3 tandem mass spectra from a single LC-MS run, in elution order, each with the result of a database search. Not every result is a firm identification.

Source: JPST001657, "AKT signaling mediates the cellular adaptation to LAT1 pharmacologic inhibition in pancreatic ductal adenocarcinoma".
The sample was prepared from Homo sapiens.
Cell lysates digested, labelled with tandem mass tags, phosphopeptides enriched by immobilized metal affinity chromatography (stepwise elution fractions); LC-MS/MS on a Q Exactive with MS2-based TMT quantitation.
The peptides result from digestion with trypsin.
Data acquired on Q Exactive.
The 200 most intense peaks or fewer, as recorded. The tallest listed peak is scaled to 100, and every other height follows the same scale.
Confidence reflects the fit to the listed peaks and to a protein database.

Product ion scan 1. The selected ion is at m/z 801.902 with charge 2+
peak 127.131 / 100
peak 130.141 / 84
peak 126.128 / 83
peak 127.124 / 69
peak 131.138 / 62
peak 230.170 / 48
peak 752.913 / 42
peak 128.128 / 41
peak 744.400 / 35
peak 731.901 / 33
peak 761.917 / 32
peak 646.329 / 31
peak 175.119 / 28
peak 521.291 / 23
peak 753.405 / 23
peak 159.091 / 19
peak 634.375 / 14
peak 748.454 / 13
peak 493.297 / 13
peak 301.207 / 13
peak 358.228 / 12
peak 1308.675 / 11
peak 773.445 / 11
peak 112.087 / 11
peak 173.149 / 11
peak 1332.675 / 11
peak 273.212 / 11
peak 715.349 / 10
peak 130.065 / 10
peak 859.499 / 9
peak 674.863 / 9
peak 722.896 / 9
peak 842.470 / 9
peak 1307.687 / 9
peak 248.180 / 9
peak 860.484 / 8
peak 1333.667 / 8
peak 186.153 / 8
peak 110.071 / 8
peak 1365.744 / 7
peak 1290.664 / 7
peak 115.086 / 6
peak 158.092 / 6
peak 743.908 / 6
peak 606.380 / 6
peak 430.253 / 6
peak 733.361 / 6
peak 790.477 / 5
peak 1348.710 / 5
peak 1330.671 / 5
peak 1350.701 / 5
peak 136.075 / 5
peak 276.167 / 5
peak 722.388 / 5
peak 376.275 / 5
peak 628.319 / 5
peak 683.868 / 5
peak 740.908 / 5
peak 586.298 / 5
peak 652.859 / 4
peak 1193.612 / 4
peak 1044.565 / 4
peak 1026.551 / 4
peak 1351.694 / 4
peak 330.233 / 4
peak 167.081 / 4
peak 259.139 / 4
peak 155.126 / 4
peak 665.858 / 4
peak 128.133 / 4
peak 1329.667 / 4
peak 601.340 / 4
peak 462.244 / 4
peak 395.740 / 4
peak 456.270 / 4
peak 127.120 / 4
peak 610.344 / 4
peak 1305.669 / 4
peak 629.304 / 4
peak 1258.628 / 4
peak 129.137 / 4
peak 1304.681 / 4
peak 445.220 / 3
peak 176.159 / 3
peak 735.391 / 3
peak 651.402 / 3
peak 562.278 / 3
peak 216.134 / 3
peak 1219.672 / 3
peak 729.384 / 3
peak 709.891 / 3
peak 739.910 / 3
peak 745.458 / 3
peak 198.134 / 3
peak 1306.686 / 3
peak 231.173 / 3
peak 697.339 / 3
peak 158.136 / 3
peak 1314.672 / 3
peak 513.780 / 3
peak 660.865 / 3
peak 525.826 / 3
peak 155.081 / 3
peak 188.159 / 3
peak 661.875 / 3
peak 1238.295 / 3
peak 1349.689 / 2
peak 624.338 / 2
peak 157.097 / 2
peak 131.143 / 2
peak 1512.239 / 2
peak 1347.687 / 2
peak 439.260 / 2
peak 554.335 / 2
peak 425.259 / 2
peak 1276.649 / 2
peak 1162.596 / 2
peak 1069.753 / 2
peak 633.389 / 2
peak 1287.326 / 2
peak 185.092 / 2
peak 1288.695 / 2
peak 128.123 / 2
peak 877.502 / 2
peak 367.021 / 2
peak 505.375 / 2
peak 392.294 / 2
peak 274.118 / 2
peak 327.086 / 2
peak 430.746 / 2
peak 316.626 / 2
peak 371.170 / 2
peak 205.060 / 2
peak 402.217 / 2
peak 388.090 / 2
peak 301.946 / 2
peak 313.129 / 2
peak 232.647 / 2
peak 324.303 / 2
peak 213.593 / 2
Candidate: (tmt)-AGYLRS(ph)PSWTR
Match confidence: 0.99
Other contenders: nothing close
PTMs: a TMT 6/10/11-plex tag on the N-terminus and phosphorylation on S6 | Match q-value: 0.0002 | Organism: Homo sapiens | Order taken from the database: P7-S8
Peaks accounted for: tag reporter (127.131), tag reporter (130.141), tag reporter (126.128), tag reporter (127.124), tag reporter (131.138), tag ion (230.170), parent-98^2+ (752.913), tag reporter (128.128), y5 (646.329), y1 (175.119), b3 (521.291), W immonium (159.091), b4 (634.375), a3 (493.297), b1 (301.207), b2 (358.228), b5-17 (773.445), R-17 immonium (112.087), a1 (273.212), y6-98 (715.349), b6-98 (859.499), y1-17 (158.092), a4 (606.380), b6-98^2+ (430.253), b5 (790.477), Y immonium (136.075), y2 (276.167), y5-18 (628.319), a2 (330.233), y2-17 (259.139), b10-98^2+ (665.858), tag reporter (128.133), y3 (462.244), b5^2+ (395.740), tag reporter (127.120), y5-17 (629.304), tag reporter (129.137), y3-17 (445.220), b8-18^2+ (562.278), tag ion isotope (231.173), tag reporter (131.143), tag reporter (128.123), int PSW (371.170)

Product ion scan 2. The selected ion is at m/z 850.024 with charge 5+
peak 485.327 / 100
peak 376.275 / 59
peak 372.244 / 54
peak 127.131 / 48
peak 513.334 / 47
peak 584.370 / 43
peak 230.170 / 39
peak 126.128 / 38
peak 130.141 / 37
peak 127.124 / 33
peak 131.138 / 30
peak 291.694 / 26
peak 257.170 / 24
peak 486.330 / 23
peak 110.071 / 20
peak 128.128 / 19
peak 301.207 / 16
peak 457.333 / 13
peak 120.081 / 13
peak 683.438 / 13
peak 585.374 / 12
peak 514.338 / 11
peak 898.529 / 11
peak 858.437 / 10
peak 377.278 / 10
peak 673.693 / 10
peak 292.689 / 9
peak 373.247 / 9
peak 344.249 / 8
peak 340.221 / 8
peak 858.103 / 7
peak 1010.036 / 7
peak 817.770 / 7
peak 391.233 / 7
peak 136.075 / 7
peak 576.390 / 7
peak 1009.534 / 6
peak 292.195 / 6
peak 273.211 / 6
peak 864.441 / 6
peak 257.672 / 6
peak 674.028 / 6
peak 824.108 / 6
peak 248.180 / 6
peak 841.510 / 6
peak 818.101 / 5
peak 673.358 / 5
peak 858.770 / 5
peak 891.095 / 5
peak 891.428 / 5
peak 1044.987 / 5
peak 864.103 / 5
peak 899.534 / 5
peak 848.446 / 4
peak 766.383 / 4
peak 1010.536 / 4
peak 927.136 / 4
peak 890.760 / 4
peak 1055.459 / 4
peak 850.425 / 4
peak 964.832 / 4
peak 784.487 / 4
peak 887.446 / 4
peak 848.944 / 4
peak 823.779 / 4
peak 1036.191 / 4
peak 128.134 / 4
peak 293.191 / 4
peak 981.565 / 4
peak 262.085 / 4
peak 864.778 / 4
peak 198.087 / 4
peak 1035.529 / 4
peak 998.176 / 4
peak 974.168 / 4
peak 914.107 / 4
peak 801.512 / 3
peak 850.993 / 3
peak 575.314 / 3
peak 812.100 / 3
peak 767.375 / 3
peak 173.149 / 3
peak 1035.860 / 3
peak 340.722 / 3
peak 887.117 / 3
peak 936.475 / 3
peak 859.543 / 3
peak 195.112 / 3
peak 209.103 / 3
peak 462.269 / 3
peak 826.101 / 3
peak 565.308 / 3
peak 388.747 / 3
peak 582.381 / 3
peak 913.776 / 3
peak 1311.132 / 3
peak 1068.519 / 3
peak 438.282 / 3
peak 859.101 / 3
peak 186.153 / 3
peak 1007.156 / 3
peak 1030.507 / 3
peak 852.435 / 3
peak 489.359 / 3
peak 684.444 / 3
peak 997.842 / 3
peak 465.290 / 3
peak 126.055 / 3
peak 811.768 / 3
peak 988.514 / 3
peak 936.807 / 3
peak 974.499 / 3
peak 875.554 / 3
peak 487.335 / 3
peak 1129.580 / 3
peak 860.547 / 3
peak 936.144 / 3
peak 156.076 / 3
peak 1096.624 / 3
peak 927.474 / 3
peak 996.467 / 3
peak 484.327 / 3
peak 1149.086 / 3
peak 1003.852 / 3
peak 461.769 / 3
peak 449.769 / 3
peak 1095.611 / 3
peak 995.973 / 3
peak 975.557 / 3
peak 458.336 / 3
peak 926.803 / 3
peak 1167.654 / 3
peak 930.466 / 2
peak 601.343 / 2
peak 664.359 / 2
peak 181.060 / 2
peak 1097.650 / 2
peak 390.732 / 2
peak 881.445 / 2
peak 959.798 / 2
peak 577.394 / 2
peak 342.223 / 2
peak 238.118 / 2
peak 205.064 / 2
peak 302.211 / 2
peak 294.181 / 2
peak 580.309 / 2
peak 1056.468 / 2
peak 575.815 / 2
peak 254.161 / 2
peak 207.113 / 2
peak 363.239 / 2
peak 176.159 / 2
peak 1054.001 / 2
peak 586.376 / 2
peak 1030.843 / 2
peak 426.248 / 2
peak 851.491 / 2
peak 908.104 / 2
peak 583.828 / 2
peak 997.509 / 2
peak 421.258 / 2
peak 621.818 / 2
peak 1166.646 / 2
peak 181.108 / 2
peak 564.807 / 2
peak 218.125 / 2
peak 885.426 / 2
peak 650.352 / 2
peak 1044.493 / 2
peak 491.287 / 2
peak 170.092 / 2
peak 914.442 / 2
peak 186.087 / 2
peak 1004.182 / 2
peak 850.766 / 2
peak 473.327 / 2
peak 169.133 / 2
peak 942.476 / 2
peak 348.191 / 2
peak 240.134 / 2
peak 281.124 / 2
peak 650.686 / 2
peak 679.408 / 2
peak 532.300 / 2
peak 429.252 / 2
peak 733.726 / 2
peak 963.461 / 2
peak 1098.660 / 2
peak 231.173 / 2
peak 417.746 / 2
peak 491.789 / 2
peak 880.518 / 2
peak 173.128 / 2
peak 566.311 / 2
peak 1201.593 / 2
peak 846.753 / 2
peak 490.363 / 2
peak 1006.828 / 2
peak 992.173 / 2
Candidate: (tmt)-AAIPPPVYEEQDRPRS(ph)PTGPSNSFLANM(ox)GGTVAHK(tmt)
Match confidence: 0.80
Other contenders: nothing close
Peaks accounted for: b3 (485.327), y1 (376.275), b2 (372.244), tag reporter (127.131), y2 (513.334), y3 (584.370), tag ion (230.170), tag reporter (126.128), tag reporter (130.141), tag reporter (127.124), tag reporter (131.138), y2^2+ (257.170), b3 isotope (486.330), H immonium (110.071), tag reporter (128.128), b1 (301.207), a3 (457.333), F immonium (120.081), y4 (683.438), y3 isotope (585.374), y2 isotope (514.338), y7 (898.529), y1 isotope (377.278), y3^2+ (292.689), b2 isotope (373.247), a2 (344.249), b16-98^2+ isotope (1010.036), int PPPV (391.233), Y immonium (136.075), b16-98^2+ (1009.534), a1 (273.211), y2^2+ isotope (257.672), y6 (841.510), y7 isotope (899.534), b16-98^2+ 2nd isotope (1010.536), y5 (784.487), tag reporter (128.134), y3^2+ isotope (293.191), y8-64 (981.565), int NM(ox) (262.085), int PP (195.112), int AH (209.103), b4 (582.381), y4 isotope (684.444), b7 (875.554), b3 2nd isotope (487.335), y7^2+ (449.769), y9-64 (1095.611), a3 isotope (458.336), b9 (1167.654), y15-17^2+ (881.445), y4^2+ (342.223), int M(ox)G (205.064), b1 isotope (302.211), int PPV (294.181), y9^2+ (580.309), int RP (254.161), y3 2nd isotope (586.376), y6^2+ (421.258), y10-64 (1166.646), int AH-28 (181.108), b15^3+ (650.352), int AN (186.087), int SFL (348.191), b15^3+ isotope (650.686), tag ion isotope (231.173), y7-18 (880.518)

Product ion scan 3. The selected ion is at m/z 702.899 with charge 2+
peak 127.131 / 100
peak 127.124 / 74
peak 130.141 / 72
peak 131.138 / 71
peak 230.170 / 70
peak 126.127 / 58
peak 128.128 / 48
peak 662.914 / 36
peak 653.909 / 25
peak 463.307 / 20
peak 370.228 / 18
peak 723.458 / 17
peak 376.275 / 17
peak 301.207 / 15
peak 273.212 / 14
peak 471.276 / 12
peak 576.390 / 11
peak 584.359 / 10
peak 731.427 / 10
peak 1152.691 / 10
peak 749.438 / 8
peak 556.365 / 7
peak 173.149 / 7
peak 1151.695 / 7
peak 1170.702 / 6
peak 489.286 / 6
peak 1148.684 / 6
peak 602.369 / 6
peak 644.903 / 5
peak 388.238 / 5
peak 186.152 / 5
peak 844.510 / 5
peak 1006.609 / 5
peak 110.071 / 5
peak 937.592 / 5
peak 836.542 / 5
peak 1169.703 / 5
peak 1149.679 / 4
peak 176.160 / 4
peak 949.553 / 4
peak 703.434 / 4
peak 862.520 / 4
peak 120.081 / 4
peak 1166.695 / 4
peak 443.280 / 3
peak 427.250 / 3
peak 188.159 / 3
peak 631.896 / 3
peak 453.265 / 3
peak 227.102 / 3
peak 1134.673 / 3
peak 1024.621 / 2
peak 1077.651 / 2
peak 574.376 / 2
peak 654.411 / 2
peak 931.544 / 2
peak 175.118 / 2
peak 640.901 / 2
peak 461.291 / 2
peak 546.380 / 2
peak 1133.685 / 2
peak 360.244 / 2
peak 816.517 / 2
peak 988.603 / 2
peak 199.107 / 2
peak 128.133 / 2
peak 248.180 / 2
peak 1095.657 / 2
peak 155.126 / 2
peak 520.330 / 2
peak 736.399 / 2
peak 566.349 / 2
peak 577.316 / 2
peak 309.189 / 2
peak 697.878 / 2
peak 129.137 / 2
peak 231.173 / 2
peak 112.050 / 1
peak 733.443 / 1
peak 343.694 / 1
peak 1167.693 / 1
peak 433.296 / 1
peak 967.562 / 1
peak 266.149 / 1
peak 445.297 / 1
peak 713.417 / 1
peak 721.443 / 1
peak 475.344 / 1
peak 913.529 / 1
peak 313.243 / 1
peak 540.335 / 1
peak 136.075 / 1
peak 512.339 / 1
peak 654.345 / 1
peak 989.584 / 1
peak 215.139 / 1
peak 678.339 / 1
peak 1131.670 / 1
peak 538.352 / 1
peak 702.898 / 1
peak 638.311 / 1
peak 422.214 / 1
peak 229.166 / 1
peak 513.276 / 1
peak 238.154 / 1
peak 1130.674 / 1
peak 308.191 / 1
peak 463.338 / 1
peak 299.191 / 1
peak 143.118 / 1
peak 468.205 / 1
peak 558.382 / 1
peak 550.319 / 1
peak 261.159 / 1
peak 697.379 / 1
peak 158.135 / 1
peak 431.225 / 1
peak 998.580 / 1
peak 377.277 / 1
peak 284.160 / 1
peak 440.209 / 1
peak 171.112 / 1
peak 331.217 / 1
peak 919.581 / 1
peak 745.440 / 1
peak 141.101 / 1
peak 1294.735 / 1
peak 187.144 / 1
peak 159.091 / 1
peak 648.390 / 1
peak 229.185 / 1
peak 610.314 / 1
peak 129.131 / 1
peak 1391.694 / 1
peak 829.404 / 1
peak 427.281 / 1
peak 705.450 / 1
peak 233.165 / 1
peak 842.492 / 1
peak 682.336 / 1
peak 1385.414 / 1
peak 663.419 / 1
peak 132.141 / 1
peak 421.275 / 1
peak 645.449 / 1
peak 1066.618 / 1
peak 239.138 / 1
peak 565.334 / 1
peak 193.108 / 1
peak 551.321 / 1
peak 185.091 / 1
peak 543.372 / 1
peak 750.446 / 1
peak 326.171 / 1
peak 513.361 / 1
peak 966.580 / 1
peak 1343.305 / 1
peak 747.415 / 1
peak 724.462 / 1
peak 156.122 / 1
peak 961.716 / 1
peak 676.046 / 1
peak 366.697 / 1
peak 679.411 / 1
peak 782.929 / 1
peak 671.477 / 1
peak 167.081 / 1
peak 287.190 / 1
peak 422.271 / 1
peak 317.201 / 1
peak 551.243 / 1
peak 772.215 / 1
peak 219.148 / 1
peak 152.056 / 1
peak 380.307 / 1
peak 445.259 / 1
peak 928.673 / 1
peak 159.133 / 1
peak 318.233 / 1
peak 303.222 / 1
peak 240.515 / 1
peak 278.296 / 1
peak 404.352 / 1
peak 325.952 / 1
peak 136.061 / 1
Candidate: (tmt)-AS(ph)TIFLSK(tmt)
Match confidence: 0.95
Other contenders: (tmt)-AST(ph)IFLSK(tmt) [0.05]
PTMs: a TMT 6/10/11-plex tag on the N-terminus, phosphorylation on S2 and a TMT 6/10/11-plex tag on K8 | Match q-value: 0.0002 | Order taken from the database: none
Peaks accounted for for the leading candidate: tag reporter (127.131), tag reporter (127.124), tag reporter (130.141), tag reporter (131.138), tag ion (230.170), tag reporter (126.127), tag reporter (128.128), parent-98^2+ (653.909), y2 (463.307), b2-98 (370.228), y4 (723.458), y1 (376.275), b1 (301.207), a1 (273.212), b3-98 (471.276), y3 (576.390), b4-98 (584.359), b5-98 (731.427), b6-98 (844.510), y7-98 (1006.609), y6 (937.592), y5 (836.542), F immonium (120.081), parent-98^2+ isotope (654.411), b7-98 (931.544), tag reporter (128.133), tag reporter (129.137), tag ion isotope (231.173), y2-18 (445.297), a4 (654.345), parent^2+ (702.898), b2 (468.205), y3-18 (558.382), y1 isotope (377.277), a2 (440.209), y6-18 (919.581), tag reporter (129.131), b5 (829.404), y4-18 (705.450), b4 (682.336), tag reporter isotope (132.141), y4 isotope (724.462), b3-18 (551.243)